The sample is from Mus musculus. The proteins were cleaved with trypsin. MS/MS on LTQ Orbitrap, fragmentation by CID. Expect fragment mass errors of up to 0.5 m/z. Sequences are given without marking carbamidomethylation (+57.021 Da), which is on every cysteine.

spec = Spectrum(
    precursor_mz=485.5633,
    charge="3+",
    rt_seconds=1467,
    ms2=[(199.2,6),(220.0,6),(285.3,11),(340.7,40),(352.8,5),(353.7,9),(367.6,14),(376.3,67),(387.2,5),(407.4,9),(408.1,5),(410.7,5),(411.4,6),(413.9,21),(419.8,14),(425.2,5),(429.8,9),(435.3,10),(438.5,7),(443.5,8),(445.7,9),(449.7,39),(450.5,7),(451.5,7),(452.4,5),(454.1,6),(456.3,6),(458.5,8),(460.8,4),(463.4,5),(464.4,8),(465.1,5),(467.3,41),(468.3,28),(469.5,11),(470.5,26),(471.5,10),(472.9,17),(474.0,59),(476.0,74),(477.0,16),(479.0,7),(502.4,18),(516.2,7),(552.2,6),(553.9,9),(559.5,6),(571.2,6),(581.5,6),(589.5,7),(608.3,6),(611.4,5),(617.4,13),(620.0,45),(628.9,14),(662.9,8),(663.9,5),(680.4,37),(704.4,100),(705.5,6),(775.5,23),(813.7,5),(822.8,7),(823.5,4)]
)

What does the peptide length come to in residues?
Number of residues: 14.

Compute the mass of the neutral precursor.
With 1.00728 as the proton mass, (m/z − 1.00728) × 3 = 1453.668 Da.

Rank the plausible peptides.
TPPAANQASDPEEK 99%

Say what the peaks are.
y4 = 502.4, y5 = 617.4, y6 = 704.4, y7 = 775.5, y12^2+ = 628.9, b2 = 199.2, b7 = 680.4, b7^2+ = 340.7, b8^2+ = 376.3, b9^2+ = 419.8, y8-18^2+ = 443.5, y12-18^2+ = 620.0, y6 iso1 = 705.5

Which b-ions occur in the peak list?
b2, b7, b8 and b9.

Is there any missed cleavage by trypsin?
No.